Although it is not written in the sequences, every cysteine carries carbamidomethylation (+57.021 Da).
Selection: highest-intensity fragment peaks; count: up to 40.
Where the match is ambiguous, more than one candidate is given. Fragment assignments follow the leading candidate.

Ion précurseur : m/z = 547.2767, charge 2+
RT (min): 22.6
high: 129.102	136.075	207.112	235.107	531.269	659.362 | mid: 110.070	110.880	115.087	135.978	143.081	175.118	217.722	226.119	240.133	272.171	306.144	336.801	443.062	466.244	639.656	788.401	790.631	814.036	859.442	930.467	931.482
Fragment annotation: [(115.087, "internal-AA-CO"), (136.075, "Y immonium"), (143.081, "internal-AA"), (175.118, "y(1)"), (207.112, "a(2)"), (226.119, "internal-PQ"), (235.107, "b(2)"), (306.144, "b(3)"), (531.269, "y(4)"), (659.362, "y(5)"), (859.442, "y(7)")]
Match: YAAEKPQMR (prob. 0.99)
Modifications: none
Chemical formula: C47H76N14O14S
Theoretical neutral mass: 1092.5386 Da
Error: +0.2 ppm
Protein match: thymidine phosphorylase (HMPREF9195_00542, A0AA87TFQ6)
Neutral mass: 1092.539 Da
Order not shown by the fragments: Y1-A2, P6-M8

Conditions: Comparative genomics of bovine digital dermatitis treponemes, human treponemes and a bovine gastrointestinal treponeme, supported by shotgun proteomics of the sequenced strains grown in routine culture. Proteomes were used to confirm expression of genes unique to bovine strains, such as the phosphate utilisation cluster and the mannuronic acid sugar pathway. The sample: material: cell pellet. Digestion of the proteins employed trypsin. Mass spectrometer: Q Exactive.